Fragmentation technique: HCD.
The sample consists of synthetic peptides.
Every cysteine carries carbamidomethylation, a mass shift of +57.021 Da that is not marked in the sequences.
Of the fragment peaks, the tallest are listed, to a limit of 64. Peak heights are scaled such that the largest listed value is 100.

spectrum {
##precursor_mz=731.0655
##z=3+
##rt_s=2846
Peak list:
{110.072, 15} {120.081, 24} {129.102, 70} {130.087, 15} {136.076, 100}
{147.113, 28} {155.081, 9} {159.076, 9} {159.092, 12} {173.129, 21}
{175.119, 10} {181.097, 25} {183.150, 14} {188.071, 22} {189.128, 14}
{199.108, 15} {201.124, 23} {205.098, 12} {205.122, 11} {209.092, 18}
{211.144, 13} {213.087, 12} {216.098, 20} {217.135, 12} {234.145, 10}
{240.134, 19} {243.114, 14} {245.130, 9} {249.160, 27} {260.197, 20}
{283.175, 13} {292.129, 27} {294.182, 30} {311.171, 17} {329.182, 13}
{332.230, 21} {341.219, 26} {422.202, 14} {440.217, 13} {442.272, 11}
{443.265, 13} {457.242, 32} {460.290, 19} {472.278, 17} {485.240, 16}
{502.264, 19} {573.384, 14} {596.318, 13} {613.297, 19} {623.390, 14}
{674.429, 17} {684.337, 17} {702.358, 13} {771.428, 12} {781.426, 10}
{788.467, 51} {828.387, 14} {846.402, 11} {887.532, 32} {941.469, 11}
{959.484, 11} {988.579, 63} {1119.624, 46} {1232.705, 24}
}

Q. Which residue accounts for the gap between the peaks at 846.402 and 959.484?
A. Peak-to-peak difference 113.082; matches leucine or isoleucine (L/I), residue mass 113.084.

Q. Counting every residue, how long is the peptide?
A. Residue count: 20.

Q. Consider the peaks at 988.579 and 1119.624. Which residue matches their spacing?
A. The interval measures 131.045 and matches methionine (M), residue mass 131.040.

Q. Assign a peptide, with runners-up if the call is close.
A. EPLYQAGSILMTVNTLQGKK [0.99]

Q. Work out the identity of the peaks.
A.
m/z 129.102: y1-H2O+
m/z 130.087: y1-NH3+
m/z 136.076: immonium Y
m/z 147.113: y1+
m/z 173.129: int(SI-CO)
m/z 183.150: int(PL-CO)
m/z 199.108: a2+
m/z 201.124: int(SI)
m/z 209.092: b2-H2O+
m/z 211.144: int(PL)
m/z 216.098: int(NT)
m/z 245.130: int(LM)
m/z 292.129: int(YQ)
m/z 311.171: int(NTL-H2O)
m/z 329.182: int(NTL)
m/z 332.230: y3+
m/z 443.265: y4-NH3+
m/z 457.242: int(NTLQ)
m/z 460.290: y4+
m/z 485.240: b4-H2O+
m/z 502.264: int(PLYQ)
m/z 613.297: b5-H2O+
m/z 684.337: b6-H2O+
m/z 788.467: y7+
m/z 828.387: b8-H2O+
m/z 846.402: b8+
m/z 887.532: y8+
m/z 941.469: b9-H2O+
m/z 959.484: b9+
m/z 988.579: y9+
m/z 1119.624: y10+
m/z 1232.705: y11+

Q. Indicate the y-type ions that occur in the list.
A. y1, y3, y4, y7, y8, y9, y10 and y11.

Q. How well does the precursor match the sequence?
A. Calculation gives m/z 731.0646, hence an error of +1.3 ppm.